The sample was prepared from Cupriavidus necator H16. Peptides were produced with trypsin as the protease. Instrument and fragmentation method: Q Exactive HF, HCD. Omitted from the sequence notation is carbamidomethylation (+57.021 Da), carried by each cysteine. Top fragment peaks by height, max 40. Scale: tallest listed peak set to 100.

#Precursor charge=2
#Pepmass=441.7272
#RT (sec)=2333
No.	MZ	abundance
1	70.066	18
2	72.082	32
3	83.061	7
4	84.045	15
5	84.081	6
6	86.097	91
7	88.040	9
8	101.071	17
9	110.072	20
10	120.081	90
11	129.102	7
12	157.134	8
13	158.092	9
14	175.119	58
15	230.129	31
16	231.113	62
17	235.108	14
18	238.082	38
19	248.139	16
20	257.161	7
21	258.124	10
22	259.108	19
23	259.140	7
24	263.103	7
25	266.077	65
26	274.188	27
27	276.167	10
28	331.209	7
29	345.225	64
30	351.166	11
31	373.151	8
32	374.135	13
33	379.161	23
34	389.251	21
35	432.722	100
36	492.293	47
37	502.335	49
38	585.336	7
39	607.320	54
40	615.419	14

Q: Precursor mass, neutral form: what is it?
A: 881.440 Da, where the mass equals 2 times (m/z − 1.00728).

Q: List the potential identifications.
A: QFDFAVR [99%]

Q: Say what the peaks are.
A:
72.082 → Imm-V
84.045 → Imm-Q-NH3
88.040 → Imm-D
101.071 → a(1)
120.081 → Imm-F
158.092 → y(1)-NH3
175.119 → y(1)
235.108 → FD-CO internal
248.139 → a(2)
257.161 → y(2)-NH3
258.124 → b(2)-H2O
259.108 → b(2)-NH3
263.103 → FD internal
274.188 → y(2)
345.225 → y(3)
373.151 → b(3)-H2O
374.135 → b(3)-NH3
432.722 → precursor-H2O++
492.293 → y(4)
607.320 → y(5)

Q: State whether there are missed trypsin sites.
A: Zero.

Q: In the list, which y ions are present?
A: y1, y2, y3, y4 and y5.

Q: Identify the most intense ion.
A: The peak at m/z 432.722 belongs to precursor-H2O++, i.e. the whole peptide after loss of water.